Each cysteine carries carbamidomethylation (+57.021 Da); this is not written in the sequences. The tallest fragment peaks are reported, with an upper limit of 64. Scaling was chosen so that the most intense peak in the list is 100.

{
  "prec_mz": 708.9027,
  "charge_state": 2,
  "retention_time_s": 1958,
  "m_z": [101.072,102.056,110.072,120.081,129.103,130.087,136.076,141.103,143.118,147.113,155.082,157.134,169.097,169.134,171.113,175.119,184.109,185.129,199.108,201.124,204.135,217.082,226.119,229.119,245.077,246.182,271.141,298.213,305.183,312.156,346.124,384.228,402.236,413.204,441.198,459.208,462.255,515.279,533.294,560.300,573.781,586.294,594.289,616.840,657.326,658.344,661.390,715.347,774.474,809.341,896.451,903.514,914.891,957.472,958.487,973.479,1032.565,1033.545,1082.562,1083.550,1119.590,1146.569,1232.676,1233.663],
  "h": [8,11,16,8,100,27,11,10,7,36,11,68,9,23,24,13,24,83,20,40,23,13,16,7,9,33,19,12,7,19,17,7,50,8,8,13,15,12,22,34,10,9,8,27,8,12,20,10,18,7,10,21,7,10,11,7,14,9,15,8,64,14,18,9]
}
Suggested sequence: ALISEEIKASEVK 0.99
Formula: C62H109N15O22 | Calculated mass: 1415.7872 Da | Precursor mass error: +2.6 ppm | Intensity explained: 59%
Annotation: y1 = 147.113, y2 = 246.182, y4 = 462.255, y5 = 533.294, y6 = 661.390, y7 = 774.474, y8 = 903.514, y9 = 1032.565, y10 = 1119.590, y10²⁺ = 560.300, y11 = 1232.676, y11²⁺ = 616.840, b2 = 185.129, b3 = 298.213, y1-H2O = 129.103, y1-NH3 = 130.087, y5-H2O = 515.279, a2 = 157.134, int. IS = 201.124, int. SE = 217.082, int. EV = 229.119, int. SEE = 346.124, int. ISEE = 459.208, E immonium = 102.056

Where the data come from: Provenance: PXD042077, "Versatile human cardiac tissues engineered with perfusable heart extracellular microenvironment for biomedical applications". The sample was obtained from Sus scrofa domesticus. Conditions of this sample: material: decellularized heart extracellular matrix hydrogel. Cleaved with trypsin. Instrument used: Q Exactive HF. Fragmentation used: HCD.